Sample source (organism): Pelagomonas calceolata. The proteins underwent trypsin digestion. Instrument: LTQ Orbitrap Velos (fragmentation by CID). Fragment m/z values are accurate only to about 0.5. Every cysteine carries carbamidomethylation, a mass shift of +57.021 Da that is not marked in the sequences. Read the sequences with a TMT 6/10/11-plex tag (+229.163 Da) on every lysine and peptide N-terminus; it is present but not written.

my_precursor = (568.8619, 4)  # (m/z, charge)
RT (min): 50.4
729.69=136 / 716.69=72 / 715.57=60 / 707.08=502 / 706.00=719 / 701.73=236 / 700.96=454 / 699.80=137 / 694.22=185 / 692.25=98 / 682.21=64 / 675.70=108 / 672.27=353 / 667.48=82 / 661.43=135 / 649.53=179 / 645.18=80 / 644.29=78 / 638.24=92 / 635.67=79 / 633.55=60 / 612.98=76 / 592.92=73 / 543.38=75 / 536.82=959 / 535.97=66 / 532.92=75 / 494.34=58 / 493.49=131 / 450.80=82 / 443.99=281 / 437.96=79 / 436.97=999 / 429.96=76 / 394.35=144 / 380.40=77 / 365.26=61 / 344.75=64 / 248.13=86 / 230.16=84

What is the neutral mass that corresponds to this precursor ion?
2271.418 Da, which is the difference m/z − 1.00728 multiplied by 4.

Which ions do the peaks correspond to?
716.69 -> y4, 436.97 -> y6^2 +GV, 644.29 -> y10^2, 694.22 -> y11^2 +V, 344.75 -> b2^2 +TK, 394.35 -> b3^2 +V, 443.99 -> b4^2 +V, 493.49 -> b5^2 +V, 592.92 -> b7^2 +QA, 700.96 -> b9^2 +TD, 729.69 -> b10^2 +G

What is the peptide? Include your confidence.
TKVVVQATDGVIAKR
Estimated confidence: 99%

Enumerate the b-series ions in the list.
b2, b3, b4, b5, b7, b9 and b10.